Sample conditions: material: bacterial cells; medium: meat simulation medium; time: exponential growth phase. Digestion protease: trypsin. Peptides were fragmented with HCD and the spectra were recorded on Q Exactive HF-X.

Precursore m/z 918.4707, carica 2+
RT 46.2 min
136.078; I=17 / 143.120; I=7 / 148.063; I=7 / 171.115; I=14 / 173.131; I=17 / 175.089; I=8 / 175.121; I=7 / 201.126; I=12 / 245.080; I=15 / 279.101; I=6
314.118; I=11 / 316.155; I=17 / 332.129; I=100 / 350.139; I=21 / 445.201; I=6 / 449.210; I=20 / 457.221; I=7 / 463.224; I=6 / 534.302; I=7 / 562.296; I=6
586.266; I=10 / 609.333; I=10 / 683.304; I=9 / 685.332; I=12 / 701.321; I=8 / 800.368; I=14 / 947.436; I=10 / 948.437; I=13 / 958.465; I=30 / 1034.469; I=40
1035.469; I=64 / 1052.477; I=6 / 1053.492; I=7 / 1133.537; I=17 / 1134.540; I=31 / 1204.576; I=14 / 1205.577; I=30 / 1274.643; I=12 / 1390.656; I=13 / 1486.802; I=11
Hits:
1. VAYDITSKPPATIEW(+15.99)E, about even
Peak assignments: 136.078 Y immonium | 143.120 a2 | 148.063 y1 | 171.115 b2 | 332.129 y2-H2O | 350.139 y2 | 449.210 b4 | 463.224 internal-AYDI | 534.302 a5 | 562.296 b5 | 609.333 internal-PPATIE | 958.465 y8 | 1274.643 y11 | 1486.802 b14